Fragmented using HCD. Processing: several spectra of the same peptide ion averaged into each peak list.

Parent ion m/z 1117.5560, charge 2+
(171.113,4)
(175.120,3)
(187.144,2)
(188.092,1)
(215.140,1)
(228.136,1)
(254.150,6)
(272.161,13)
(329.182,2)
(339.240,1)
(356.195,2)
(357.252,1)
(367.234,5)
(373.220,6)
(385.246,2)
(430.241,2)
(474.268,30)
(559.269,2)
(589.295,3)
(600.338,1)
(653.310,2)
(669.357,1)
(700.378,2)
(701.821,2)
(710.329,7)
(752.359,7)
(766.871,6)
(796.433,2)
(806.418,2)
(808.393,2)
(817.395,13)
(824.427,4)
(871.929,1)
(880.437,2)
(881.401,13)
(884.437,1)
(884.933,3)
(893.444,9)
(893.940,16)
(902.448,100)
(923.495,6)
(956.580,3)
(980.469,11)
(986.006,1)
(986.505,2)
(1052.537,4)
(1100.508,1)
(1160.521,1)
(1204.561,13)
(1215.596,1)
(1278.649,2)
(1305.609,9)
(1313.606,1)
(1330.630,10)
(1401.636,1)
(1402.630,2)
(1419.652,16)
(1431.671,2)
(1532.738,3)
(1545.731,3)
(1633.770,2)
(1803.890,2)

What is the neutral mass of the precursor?
2233.097 Da. Working: subtract the proton mass 1.00728 from the m/z, then multiply by 2.

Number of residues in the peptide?
Residue count: 18.

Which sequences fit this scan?
  ARGIT[HexNAc]INTSHVEYDTPTR, probability 99%

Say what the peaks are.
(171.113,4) [unknown]
(175.120,3) [y1+]
(187.144,2) [unknown]
(188.092,1) [unknown]
(215.140,1) [unknown]
(228.136,1) [unknown]
(254.150,6) [unknown]
(272.161,13) [unknown]
(329.182,2) [int. INT]
(339.240,1) [unknown]
(356.195,2) [y3-NH3+]
(357.252,1) [unknown]
(367.234,5) [unknown]
(373.220,6) [y3+]
(385.246,2) [unknown]
(430.241,2) [unknown]
(474.268,30) [y4+]
(559.269,2) [y9++]
(589.295,3) [y5+]
(600.338,1) [unknown]
(653.310,2) [y11++]
(669.357,1) [unknown]
(700.378,2) [unknown]
(701.821,2) [y12-NH3++]
(710.329,7) [y12++]
(752.359,7) [y6+]
(766.871,6) [y13++]
(796.433,2) [unknown]
(806.418,2) [unknown]
(808.393,2) [unknown]
(817.395,13) [unknown]
(824.427,4) [unknown]
(871.929,1) [b14-H2O++]
(880.437,2) [unknown]
(881.401,13) [y7+]
(884.437,1) [unknown]
(884.933,3) [unknown]
(893.444,9) [unknown]
(893.940,16) [unknown]
(902.448,100) [unknown]
(923.495,6) [unknown]
(956.580,3) [unknown]
(980.469,11) [y8+]
(986.006,1) [unknown]
(986.505,2) [unknown]
(1052.537,4) [unknown]
(1100.508,1) [y9-NH3+]
(1160.521,1) [unknown]
(1204.561,13) [y10+]
(1215.596,1) [unknown]
(1278.649,2) [unknown]
(1305.609,9) [y11+]
(1313.606,1) [unknown]
(1330.630,10) [unknown]
(1401.636,1) [y12-H2O+]
(1402.630,2) [y12-NH3+]
(1419.652,16) [y12+]
(1431.671,2) [unknown]
(1532.738,3) [y13+]
(1545.731,3) [unknown]
(1633.770,2) [unknown]
(1803.890,2) [unknown]

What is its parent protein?
Elongation factor Tu 2 (tufB, P0CE48), residues 58 to 75 (shared; other genes: 1).

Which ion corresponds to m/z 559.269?
Peak at m/z 559.269, assigned y9++: the last 9 residues (HVEYDTPTR), charge 2+.